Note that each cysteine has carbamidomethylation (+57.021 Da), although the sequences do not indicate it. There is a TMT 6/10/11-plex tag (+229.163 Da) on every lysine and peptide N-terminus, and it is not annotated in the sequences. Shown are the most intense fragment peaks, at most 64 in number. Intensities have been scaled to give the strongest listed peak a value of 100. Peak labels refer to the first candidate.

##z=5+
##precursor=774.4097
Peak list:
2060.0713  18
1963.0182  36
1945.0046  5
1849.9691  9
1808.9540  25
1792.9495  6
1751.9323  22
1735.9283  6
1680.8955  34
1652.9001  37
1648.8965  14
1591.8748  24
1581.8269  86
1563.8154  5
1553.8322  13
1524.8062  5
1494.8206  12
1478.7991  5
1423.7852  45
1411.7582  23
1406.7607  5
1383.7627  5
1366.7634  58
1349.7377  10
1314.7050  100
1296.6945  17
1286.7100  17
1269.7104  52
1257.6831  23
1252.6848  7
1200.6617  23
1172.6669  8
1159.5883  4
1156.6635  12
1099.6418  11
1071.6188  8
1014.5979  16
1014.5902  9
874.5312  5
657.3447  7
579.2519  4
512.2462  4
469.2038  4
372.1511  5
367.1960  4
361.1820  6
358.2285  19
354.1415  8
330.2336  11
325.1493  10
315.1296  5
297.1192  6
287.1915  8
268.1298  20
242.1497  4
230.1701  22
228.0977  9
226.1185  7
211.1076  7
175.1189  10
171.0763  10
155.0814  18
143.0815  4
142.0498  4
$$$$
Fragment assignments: 175.1189 = y1 +R | 361.1820 = y3 +GE | 874.5312 = y6 +GVK | 1099.6418 = y8 +PQ | 1156.6635 = y9 +G | 1269.7104 = y10 +P(ox) | 1366.7634 = y11 +P | 1423.7852 = y12 +G | 1494.8206 = y13 +A | 1591.8748 = y14 +P | 1648.8965 = y15 +G | 1735.9283 = y16 +S | 1792.9495 = y17 +G | 1849.9691 = y18 +G | 1963.0182 = y19 +P(ox) | 2060.0713 = y20 +P | 287.1915 = b1 +G | 358.2285 = b2 +A | 657.3447 = b5 +P(ox)GE | 1014.5979 = b6 +K | 1071.6188 = b7 +G | 1200.6617 = b8 +E | 1257.6831 = b9 +G | 1314.7050 = b10 +G | 1411.7582 = b11 +P | 1524.8062 = b12 +P(ox) | 1581.8269 = b13 +G | 1680.8955 = b14 +V | 1751.9323 = b15 +A | 1808.9540 = b16 +G | 1252.6848 = y10-NH3 | 1349.7377 = y11-NH3 | 1406.7607 = y12-NH3 | 1945.0046 = y19-H2O | 1296.6945 = b10-H2O | 1563.8154 = b13-H2O | 330.2336 = a2 | 1172.6669 = a8 | 1286.7100 = a10 | 1383.7627 = a11 | 1553.8322 = a13 | 1652.9001 = a14 | 143.0815 = int(P(ox)G-CO) | 155.0814 = int(GP) | 171.0763 = int(P(ox)G) | 211.1076 = int(PP(ox)) | 226.1185 = int(PQ) | 228.0977 = int(P(ox)GG) | 268.1298 = int(GPP(ox)) | 315.1296 = int(P(ox)GGS) | 325.1493 = int(GGPP(ox)) | 367.1960 = int(PP(ox)GV) | 372.1511 = int(P(ox)GGSG) | 469.2038 = int(PP(ox)GGSG) | 230.1701 = intact tag
Peptide: GAP(ox)GEKGEGGPP(ox)GVAGPP(ox)GGSGPAGPP(ox)GPQGVKGER
Assignment confidence: 0.70
Alternatives: none in contention
Neutral mass: 3867.012 Da

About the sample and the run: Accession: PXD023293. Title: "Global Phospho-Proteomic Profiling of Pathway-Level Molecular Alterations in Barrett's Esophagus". The sample was taken from Homo sapiens. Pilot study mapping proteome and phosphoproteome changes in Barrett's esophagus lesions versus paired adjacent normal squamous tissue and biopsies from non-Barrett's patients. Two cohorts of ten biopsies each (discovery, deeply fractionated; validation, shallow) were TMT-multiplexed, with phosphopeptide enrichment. Recorded for this sample: material: esophageal biopsy; multiplexed: Barrett's esophagus, paired adjacent normal and non-Barrett's control biopsies. The protein sample was treated with trypsin for digestion. Source instrument: Q Exactive HF-X. Peaks come from MaxQuant's processed lists, in which most multiply charged fragments are given as 1+.